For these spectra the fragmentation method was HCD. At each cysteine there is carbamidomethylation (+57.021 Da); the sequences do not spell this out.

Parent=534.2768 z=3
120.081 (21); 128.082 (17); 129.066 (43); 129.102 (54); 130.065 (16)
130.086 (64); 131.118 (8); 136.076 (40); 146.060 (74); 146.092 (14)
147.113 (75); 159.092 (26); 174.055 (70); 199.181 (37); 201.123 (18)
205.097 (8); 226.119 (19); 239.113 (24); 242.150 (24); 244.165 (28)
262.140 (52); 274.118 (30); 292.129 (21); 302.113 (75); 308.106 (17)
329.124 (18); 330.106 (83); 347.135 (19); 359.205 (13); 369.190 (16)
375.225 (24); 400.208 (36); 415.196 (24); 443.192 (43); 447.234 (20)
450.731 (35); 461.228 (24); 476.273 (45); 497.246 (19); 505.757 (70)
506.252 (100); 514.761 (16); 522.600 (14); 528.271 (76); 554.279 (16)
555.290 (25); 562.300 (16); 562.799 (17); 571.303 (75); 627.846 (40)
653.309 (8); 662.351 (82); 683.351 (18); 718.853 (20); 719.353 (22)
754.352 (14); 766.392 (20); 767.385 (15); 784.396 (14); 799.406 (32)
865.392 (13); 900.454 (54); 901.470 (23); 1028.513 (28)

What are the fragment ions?
y(1)-H2O = 129.102, y(1)-NH3 = 130.086, y(1) = 147.113, imm W = 159.092, y(2) = 262.140, y(3) = 375.225, y(6)(2+) = 400.208, y(7)(2+) = 450.731, y(4) = 476.273, parent-H2O(3+) = 528.271, b(8)-H2O(2+) = 554.279, y(5) = 662.351, b(11)-H2O(2+) = 718.853, b(11)-NH3(2+) = 719.353, y(6) = 799.406, y(7) = 900.454

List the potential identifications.
CWLLKTHWTLDK
Estimated confidence: 0.90

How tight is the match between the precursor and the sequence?
The theoretical value, m/z 534.2817, yields a relative error of -9.1 ppm.